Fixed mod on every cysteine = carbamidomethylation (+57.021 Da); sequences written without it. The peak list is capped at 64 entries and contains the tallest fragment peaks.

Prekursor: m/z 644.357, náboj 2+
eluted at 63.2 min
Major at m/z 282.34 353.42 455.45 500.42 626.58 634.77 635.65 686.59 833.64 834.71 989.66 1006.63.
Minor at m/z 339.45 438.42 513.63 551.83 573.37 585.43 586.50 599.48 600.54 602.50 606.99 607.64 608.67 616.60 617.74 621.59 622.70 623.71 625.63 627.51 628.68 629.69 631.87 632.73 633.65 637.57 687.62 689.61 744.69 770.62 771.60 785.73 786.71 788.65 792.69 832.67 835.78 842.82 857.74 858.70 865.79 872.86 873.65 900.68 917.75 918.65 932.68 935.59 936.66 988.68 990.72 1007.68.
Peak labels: [(833.64, "y7"), (635.65, "p-H2O²⁺"), (989.66, "y9"), (353.42, "y3"), (686.59, "y6"), (834.71, "y7+i"), (500.42, "y4"), (1006.63, "b10"), (455.45, "b5"), (282.34, "y2"), (935.59, "b9"), (438.42, "b5-NH3"), (599.48, "y5"), (918.65, "b9-NH3"), (585.43, "b6-NH3"), (990.72, "y9+i"), (602.50, "b6"), (788.65, "b8"), (1007.68, "b10+i"), (771.60, "b8-NH3"), (932.68, "y8"), (770.62, "b8-H2O"), (936.66, "b9+i"), (988.68, "b10-H2O"), (586.50, "b6-NH3+i"), (689.61, "b7"), (339.45, "b4-NH3"), (687.62, "y6+i"), (600.54, "y5+i")]
Best hit: ANLGVFSVFAPR(+10)
Reliability: 99%
Theoretical neutral mass: 1286.7011 Da
Matched intensity: 62%
Bonds covered: 8 of 11
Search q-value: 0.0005
Taxon: Homo sapiens
Precursor neutral mass: 1286.699 Da
Order taken from the database: A1-L3, P11-R12

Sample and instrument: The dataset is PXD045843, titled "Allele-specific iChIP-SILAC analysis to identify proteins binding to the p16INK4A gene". The sample derives from Homo sapiens. Recorded for this sample: strain: HCT116; material: cells; treatment: anti-FLAG immunoprecipitation (iChIP of p16INK4A locus). The digest was prepared with trypsin. Mass spectrometer LTQ Orbitrap Velos, fragmentation CID. Expect fragment mass errors of up to 0.5 m/z.